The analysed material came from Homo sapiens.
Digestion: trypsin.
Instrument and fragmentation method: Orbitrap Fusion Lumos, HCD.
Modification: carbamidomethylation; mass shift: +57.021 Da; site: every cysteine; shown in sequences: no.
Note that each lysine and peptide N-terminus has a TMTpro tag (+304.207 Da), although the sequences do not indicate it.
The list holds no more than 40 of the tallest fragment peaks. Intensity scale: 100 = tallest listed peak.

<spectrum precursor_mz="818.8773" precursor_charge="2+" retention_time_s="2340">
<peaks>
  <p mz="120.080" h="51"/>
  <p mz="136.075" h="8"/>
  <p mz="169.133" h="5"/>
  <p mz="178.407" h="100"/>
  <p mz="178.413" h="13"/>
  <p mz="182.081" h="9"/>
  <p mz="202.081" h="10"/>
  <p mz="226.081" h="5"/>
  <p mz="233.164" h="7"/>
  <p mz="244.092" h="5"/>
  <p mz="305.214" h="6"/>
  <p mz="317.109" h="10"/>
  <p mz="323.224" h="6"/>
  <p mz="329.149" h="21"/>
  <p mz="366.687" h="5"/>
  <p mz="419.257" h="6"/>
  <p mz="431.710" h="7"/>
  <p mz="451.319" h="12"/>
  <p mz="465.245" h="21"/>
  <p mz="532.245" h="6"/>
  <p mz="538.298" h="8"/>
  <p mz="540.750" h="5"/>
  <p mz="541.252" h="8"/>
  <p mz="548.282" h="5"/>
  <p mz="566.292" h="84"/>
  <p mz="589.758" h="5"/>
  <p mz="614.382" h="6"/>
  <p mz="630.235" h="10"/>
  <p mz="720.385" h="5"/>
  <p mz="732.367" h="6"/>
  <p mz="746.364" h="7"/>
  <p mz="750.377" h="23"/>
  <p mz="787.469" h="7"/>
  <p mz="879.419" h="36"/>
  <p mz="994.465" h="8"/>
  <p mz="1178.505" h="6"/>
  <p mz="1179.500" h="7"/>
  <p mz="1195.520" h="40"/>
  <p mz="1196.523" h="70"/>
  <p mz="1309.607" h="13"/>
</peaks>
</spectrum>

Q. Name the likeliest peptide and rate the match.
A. CTPSENSDLFY - almost certain, 99%

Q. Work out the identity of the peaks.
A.
- 120.080: F immonium
- 136.075: Y immonium
- 182.081: y1
- 202.081: int. NS
- 226.081: int. EN-H2O
- 244.092: int. EN
- 305.214: cleaved tag
- 317.109: int. NSD
- 329.149: y2
- 465.245: b1
- 538.298: a2
- 548.282: b2-H2O
- 566.292: b2
- 630.235: int. PSENSD
- 732.367: b4-H2O
- 750.377: b4
- 879.419: b5
- 1178.505: b8-NH3
- 1179.500: b8-NH3 isotope
- 1195.520: b8

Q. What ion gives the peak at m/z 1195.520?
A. Ion b8 is the peak at m/z 1195.520: the first 8 residues (CTPSENSD), charge 1+.